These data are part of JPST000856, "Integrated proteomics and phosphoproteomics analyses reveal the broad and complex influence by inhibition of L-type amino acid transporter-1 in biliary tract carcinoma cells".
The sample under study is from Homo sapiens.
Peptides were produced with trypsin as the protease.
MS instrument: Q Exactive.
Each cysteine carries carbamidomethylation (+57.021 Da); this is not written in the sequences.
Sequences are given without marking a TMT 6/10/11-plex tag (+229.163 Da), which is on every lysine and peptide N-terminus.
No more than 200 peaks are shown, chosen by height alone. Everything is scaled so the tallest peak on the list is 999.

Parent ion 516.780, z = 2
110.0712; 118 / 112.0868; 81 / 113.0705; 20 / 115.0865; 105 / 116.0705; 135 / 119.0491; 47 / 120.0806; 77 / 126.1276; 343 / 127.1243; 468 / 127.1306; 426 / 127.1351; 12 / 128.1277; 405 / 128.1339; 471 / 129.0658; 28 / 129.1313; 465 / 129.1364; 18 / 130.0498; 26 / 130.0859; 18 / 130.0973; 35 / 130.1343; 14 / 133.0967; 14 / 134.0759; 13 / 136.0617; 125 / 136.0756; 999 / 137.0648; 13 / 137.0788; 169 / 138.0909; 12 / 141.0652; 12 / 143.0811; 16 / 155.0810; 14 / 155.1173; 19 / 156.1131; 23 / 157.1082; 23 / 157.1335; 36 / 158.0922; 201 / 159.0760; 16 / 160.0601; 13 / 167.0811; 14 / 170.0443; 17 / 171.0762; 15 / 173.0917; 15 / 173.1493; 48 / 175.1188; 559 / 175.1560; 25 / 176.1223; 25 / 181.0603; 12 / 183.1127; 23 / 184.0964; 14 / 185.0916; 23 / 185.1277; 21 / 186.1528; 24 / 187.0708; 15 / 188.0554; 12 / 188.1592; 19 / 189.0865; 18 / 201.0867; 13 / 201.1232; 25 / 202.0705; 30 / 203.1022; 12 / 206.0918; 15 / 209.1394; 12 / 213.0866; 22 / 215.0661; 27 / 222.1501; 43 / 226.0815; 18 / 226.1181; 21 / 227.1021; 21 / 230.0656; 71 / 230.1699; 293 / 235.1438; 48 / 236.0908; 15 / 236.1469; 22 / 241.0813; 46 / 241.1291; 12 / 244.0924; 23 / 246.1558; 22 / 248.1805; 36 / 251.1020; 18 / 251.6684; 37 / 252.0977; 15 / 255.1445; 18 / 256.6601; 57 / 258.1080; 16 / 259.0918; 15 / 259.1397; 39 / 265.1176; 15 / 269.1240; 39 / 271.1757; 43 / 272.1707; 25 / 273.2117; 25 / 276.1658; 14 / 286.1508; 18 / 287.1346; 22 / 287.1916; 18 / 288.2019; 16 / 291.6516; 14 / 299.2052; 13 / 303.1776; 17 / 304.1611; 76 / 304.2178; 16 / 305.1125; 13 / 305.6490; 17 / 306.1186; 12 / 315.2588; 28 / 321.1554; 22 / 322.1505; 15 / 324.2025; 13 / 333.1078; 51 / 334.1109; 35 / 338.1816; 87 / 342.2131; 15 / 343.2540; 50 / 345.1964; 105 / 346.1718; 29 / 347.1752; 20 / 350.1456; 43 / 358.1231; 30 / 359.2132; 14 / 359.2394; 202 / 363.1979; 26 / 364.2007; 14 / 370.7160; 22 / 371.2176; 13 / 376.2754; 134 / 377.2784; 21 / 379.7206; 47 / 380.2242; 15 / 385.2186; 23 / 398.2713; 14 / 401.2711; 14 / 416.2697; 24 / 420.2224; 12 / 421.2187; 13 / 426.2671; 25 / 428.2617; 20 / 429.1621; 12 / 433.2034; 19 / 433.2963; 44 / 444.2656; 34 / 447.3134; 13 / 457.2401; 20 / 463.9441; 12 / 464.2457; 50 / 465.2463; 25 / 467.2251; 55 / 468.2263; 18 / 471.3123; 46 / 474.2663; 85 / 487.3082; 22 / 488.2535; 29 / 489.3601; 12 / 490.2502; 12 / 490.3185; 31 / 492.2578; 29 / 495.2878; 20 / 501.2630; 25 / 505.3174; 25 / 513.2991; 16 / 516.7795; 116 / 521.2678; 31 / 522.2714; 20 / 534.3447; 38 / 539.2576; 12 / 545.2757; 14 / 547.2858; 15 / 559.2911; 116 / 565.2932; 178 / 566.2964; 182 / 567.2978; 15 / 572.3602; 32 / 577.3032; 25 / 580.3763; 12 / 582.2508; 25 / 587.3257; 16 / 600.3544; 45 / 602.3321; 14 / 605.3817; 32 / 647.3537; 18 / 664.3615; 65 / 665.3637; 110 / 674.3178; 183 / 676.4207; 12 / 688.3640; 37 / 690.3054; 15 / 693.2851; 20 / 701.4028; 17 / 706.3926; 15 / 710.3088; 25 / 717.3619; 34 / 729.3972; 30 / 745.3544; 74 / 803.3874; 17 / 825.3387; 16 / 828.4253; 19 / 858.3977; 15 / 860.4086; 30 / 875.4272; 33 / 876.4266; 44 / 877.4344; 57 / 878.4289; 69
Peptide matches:
1) DVDN[Deamidated]ALR [very high]
Modified residues: deamidation on N4; Molecular formula: C40[13C]4H74N11[15N]O16; Calculated monoisotopic mass: 1031.5450 Da; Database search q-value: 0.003; Protein match: Talin-1 (TLN1, Q9Y490); Position in protein: 1208-1214; Measured neutral mass: 1031.545 Da
Peak labels: 112.0868 -> imm R-NH3, 126.1276 -> tag reporter, 127.1243 -> tag reporter, 127.1306 -> tag reporter, 127.1351 -> tag reporter, 128.1277 -> tag reporter, 128.1339 -> tag reporter, 129.1313 -> tag reporter, 129.1364 -> tag reporter, 130.1343 -> tag reporter, 157.1082 -> y1-H2O, 158.0922 -> y1-NH3, 175.1188 -> y1, 176.1223 -> y1+i, 230.1699 -> intact tag, 271.1757 -> y2-NH3, 288.2019 -> y2, 342.2131 -> y3-NH3, 345.1964 -> b1, 359.2394 -> y3, 416.2697 -> a2, 444.2656 -> b2, 457.2401 -> y4-NH3, 474.2663 -> y4, 516.7795 -> parent^2, 559.2911 -> b3, 674.3178 -> b4, 688.3640 -> y6, 717.3619 -> a5, 745.3544 -> b5